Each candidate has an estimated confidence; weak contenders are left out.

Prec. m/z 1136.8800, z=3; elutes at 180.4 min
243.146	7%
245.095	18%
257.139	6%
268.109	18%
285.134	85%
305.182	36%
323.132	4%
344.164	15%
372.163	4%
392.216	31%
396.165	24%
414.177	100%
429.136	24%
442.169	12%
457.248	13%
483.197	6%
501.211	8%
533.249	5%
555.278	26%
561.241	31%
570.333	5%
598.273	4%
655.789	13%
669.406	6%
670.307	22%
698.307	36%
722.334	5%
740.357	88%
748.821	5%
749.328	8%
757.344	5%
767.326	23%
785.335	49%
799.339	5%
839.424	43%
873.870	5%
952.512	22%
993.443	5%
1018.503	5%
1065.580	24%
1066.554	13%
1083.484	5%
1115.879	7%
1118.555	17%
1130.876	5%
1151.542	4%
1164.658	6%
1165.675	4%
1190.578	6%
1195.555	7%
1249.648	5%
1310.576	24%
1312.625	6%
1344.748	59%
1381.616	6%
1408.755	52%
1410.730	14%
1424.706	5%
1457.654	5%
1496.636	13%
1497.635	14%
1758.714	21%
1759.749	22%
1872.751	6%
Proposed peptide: FHEFHSPALEDADFDNKPM(+15.99)VLLVGQYSTGK
Reliability: 0.99
Other candidates: nothing close
Mods: oxidation on M19
Formula: C154H226N38O48S
Calculated mass: 3407.6132 Da
Mass error: +1.4 ppm
Share of listed intensity explained: 84%
Observed mass: 3407.618 Da
Order not fixed by the main ion series: F1-H2, P7-E10, F14-D15, P18-M19, G24-Q25, T28-K30
Annotation: 305.182 y3, 392.216 y4, 555.278 y5, 740.357 y7, 839.424 y8, 952.512 y9, 1065.580 y10, 1164.658 y11, 1408.755 y13, 1312.625 y24^2+, 1424.706 y26^2+, 285.134 b2, 414.177 b3, 561.241 b4, 698.307 b5, 785.335 b6, 1195.555 b10, 598.273 b10^2+, 1310.576 b11, 655.789 b11^2+, 1381.616 b12, 1496.636 b13, 748.821 b13^2+, 1758.714 b15, 1872.751 b16, 722.334 y7-H2O, 1344.748 y13-CH4SO, 396.165 b3-H2O, 767.326 b6-H2O, 257.139 a2, 533.249 a4, 670.307 a5, 757.344 a6, 1130.876 precursor-H2O^3+, 243.146 internal NK, 245.095 internal PM(+15.99), 344.164 internal PM(+15.99)V, 372.163 internal FHS, 457.248 internal PM(+15.99)VL, 501.211 internal EFHS, 570.333 internal PM(+15.99)VLL, 749.328 b13^2+ 13C, 1497.635 b13 13C

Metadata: The sample material stems from Homo sapiens. Experimental condition: material: eutopic endometrial stromal cells; clinical group: control (no endometriosis); method: SILAC spike-in standard, Q Exactive LC-MS/MS. Enzyme used for proteolysis: trypsin. Dissociation method: HCD.